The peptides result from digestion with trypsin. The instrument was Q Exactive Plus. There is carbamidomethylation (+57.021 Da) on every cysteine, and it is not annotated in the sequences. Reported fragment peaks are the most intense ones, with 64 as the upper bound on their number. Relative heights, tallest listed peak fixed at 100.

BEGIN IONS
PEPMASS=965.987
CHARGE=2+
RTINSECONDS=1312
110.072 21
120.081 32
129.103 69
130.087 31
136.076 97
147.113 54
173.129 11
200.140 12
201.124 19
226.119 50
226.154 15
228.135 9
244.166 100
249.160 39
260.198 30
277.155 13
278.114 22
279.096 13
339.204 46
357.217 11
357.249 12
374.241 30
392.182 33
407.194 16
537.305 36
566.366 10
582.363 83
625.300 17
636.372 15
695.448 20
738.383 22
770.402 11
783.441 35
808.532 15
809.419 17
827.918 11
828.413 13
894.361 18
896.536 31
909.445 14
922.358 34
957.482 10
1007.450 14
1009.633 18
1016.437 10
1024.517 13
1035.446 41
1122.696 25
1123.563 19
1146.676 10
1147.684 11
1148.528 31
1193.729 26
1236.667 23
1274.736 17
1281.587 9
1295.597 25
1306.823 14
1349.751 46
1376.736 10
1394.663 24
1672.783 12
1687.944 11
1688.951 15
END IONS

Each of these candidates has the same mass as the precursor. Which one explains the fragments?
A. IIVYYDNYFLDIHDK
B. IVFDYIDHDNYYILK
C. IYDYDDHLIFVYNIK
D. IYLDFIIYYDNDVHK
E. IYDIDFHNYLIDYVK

Answer: C (IYDYDDHLIFVYNIK). The b and y ion matches total 2 for A, 3 for B, 18 for C, 4 for D and 6 for E.

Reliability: near certain
Interpreted peaks: 147.113 (y1), 260.198 (y2), 374.241 (y3), 537.305 (y4), 636.372 (y5), 783.441 (y6), 1146.676 (y9), 1376.736 (y11), 770.402 (y12^2+), 827.918 (y13^2+), 909.445 (y14^2+), 277.155 (b2), 392.182 (b3), 922.358 (b7), 1035.446 (b8), 1148.528 (b9), 1295.597 (b10), 1394.663 (b11), 129.103 (y1-H2O), 130.087 (y1-NH3), 357.217 (y3-NH3), 249.160 (a2), 894.361 (a7), 1007.450 (a8), 200.140 (int(NI-CO)), 228.135 (int(NI)), 278.114 (int(YN)), 110.072 (imm. H), 120.081 (imm. F), 136.076 (imm. Y), 828.413 (y13^2+ isotope), 1147.684 (y9 isotope)